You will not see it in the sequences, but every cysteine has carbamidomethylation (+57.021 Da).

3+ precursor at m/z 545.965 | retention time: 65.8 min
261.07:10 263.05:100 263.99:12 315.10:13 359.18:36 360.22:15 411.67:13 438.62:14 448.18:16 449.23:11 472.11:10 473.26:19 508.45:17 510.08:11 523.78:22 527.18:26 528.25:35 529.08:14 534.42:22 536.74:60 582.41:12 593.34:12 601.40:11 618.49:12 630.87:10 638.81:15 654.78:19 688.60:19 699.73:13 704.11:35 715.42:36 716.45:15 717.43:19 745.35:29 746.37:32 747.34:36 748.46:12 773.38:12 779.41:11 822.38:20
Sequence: NDVAHTALVNQLVNK
Reliability: very strong, 99%
Mods: none
Elemental formula: C70H118N22O23
Calculated monoisotopic mass: 1634.8740 Da
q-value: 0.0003
Organism: Thermaerobacillus caldiproteolyticus
Order taken from the database: N1-D2, A4-L8
Peak identities:
261.07,y2 +NK
473.26,y4 +LV
601.40,y5 +Q
715.42,y6 +N
654.78,y12++
704.11,y13++ +V
822.38,b8
411.67,b8++
582.41,b11++ +VNQ
638.81,b12++ +L
688.60,b13++ +V
745.35,b14++ +N
716.45,y6 isotope

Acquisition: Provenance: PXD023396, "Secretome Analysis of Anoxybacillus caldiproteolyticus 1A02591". The biological source of the sample is Thermaerobacillus caldiproteolyticus. Sample details: strain: 1A02591; material: culture supernatant (secretome); medium: casein medium (0.3% casein, 0.2% yeast extract, artificial seawater, pH 7.5); time: 12 h growth at 55°C; extract: TCA/acetone precipitated proteins, trypsin digest; genome: JAEILW000000000. Proteolytic enzyme: trypsin. Spectra from LTQ Orbitrap Elite, fragmentation method CID. The fragment scans are low resolution (about ±0.5 m/z).